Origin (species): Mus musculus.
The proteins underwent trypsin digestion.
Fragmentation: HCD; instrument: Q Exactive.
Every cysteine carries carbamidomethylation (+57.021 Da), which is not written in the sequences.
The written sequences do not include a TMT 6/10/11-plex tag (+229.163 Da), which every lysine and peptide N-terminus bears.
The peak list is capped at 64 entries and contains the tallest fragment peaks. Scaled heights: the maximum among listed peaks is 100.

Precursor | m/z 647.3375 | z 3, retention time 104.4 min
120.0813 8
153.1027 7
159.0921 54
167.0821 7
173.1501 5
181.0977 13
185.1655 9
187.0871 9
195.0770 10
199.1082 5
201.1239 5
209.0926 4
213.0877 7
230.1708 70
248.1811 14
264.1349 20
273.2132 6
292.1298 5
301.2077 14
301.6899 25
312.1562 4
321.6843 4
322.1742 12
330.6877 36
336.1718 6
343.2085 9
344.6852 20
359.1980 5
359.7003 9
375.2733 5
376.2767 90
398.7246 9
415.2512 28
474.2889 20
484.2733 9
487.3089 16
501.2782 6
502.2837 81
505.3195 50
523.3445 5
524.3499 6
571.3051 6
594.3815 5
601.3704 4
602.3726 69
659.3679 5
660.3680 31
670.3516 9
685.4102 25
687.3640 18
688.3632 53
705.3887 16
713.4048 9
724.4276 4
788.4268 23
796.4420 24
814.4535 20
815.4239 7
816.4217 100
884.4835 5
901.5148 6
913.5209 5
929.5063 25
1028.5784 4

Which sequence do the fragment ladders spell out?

A neutral mass of 1938.991 Da follows from the precursor at m/z 647.3375 with charge 3+.

Beginning at water plus a proton (19.018), read the y ions from the C-terminus:
y1 376.2767: +357.2589 = K(+229.16)
y2 505.3195: +129.0428 = E
y3 602.3726: +97.0531 = P
MH+ - last y ion: 1337.63 = an unresolved gap

Stepping through the b ions from the N-terminus, beginning from a proton (1.007):
b1 301.2077: +300.2004 = A with the terminal +229.16
b2 415.2512: +114.0435 = N
b3 502.2837: +87.0325 = S
b4 688.3632: +186.0795 = W
b5 816.4217: +128.0585 = Q
b6 929.5063: +113.0846 = L/I
b7 1028.5784: +99.0721 = V

Joining the ladders at b 1028.5784 and y 602.3726: 310.05 = an unresolved gap

What the steps support is ANSWQLV(310.05 Da)PEK; they leave the rest open. Mass does not tell L from I, so L stands for either.

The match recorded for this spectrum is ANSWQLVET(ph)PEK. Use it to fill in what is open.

310.05 Da is ET(ph), whose residues add up to 310.057.
Its calculated mass is 1938.986 Da, and the precursor gives 1938.991.

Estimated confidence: firm, 99%
Assigned peaks: 816.4217 (b5) | 376.2767 (y1) | 502.2837 (b3) | 230.1708 (intact tag) | 602.3726 (y3) | 159.0921 (imm. W) | 688.3632 (b4) | 505.3195 (y2) | 660.3680 (a4) | 415.2512 (b2) | 929.5063 (b6) | 301.6899 (y3++) | 685.4102 (y4-H3PO4) | 788.4268 (a5) | 814.4535 (y5-H3PO4) | 474.2889 (a3) | 487.3089 (y2-H2O) | 301.2077 (b1) | 343.2085 (y4-H3PO4++) | 484.2733 (b3-H2O) | 670.3516 (b4-H2O) | 901.5148 (a6) | 273.2132 (a1) | 913.5209 (y6-H3PO4) | 1028.5784 (b7)